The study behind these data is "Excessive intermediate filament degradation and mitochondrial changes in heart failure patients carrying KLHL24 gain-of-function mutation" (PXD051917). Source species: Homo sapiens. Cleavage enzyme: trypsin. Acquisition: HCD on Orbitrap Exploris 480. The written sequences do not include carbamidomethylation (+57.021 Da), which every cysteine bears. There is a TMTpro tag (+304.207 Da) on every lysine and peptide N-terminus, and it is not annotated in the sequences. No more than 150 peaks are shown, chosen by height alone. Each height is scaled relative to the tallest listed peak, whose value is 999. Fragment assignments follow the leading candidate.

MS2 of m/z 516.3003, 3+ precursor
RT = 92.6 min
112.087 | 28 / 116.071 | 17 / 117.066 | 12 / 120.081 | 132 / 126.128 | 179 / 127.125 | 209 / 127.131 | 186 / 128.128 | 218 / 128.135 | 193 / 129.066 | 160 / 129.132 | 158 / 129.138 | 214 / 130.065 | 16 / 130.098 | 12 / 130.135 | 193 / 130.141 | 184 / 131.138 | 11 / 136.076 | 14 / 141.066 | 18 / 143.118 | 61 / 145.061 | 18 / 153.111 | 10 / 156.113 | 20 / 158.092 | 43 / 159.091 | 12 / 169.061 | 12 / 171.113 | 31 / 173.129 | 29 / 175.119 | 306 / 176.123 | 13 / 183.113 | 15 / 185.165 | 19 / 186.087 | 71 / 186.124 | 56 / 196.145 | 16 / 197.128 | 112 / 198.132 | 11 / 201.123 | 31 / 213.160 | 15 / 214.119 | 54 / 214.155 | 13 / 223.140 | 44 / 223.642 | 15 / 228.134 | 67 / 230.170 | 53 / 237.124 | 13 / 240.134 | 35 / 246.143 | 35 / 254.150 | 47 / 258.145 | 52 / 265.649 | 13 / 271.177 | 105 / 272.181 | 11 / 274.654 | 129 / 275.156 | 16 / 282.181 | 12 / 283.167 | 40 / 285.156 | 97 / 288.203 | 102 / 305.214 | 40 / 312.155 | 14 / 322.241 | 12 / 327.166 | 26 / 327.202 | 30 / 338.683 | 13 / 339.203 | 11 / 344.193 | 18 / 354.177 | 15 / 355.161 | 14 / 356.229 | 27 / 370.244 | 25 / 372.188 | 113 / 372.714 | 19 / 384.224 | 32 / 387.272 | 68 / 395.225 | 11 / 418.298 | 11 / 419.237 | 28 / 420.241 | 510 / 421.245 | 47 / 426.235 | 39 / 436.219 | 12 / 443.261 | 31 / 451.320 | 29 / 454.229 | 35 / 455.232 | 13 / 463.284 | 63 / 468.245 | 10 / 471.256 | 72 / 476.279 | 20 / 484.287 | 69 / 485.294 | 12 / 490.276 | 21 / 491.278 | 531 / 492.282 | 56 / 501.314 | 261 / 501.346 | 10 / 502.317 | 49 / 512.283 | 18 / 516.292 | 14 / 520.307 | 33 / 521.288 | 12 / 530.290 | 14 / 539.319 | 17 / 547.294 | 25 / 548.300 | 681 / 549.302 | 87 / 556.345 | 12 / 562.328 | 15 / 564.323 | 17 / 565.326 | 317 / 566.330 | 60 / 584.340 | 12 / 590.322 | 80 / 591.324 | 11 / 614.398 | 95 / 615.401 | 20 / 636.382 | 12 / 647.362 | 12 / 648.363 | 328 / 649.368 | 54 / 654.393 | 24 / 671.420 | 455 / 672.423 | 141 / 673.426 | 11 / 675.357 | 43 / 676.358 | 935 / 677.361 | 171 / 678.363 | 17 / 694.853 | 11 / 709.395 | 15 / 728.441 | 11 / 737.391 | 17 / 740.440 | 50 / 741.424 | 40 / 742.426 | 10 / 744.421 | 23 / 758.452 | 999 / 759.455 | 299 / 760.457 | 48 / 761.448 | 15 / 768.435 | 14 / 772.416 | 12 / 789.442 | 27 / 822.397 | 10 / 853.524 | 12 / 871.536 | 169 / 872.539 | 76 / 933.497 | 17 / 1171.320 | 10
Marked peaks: 175.119 -> y1; 288.203 -> y2; 387.272 -> y3; 501.314 -> y4; 614.398 -> y5; 671.420 -> y6; 758.452 -> y7; 871.536 -> y8; 420.241 -> b1; 491.278 -> b2; 548.300 -> b3; 676.358 -> b4; 789.442 -> b5; 933.497 -> b7; 158.092 -> y1-NH3; 271.177 -> y2-NH3; 370.244 -> y3-NH3; 484.287 -> y4-NH3; 654.393 -> y6-NH3; 740.440 -> y7-H2O; 741.424 -> y7-NH3; 853.524 -> y8-H2O; 530.290 -> b3-H2O; 772.416 -> b5-NH3; 463.284 -> a2; 520.307 -> a3; 648.363 -> a4; 761.448 -> a5; 117.066 -> int SG-CO; 129.066 -> int AG; 143.118 -> int GL-CO; 145.061 -> int SG; 171.113 -> int GL; 173.129 -> int IS-CO; 183.113 -> int IS-H2O; 185.165 -> int VL-CO; 186.087 -> int GQ; 186.124 -> int NV-CO; 201.123 -> int IS; 213.160 -> int VL; 214.119 -> int NV; 228.134 -> int LN; 240.134 -> int ISG-H2O; 258.145 -> int ISG; 285.156 -> int GLN; 327.202 -> int LNV; 372.188 -> int SGLN; 384.224 -> int GLNV; 112.087 -> immonium R-NH3; 305.214 -> cleaved tag; 126.128 -> reporter ion; 127.125 -> reporter ion; 127.131 -> reporter ion; 128.128 -> reporter ion; 128.135 -> reporter ion; 129.132 -> reporter ion; 129.138 -> reporter ion; 130.135 -> reporter ion; 130.141 -> reporter ion; 131.138 -> reporter ion; 176.123 -> y1 M+1; 272.181 -> y2-NH3 M+1; 421.245 -> b1 M+1; 485.294 -> y4-NH3 M+1; 492.282 -> b2 M+1; 502.317 -> y4 M+1; 549.302 -> b3 M+1; 615.401 -> y5 M+1; 649.368 -> a4 M+1; 672.423 -> y6 M+1; 673.426 -> y6 M+2; 677.361 -> b4 M+1; 678.363 -> b4 M+2; 742.426 -> y7-NH3 M+1; 759.455 -> y7 M+1; 760.457 -> y7 M+2; 872.539 -> y8 M+1
Best candidate: DAGQISGLNVLR
ID confidence: very strong
Alternative assignments: n/a
Chemical formula: C60[13C]7H116N18[15N]2O21
Precursor mass error: -0.6 ppm
Intensity explained: 82%
Bond coverage: 11 of 11
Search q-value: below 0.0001
From protein: Stress-70 protein, mitochondrial (HSPA9, P38646)
Location: 207-218
Organism: Homo sapiens
Neutral mass: 1545.879 Da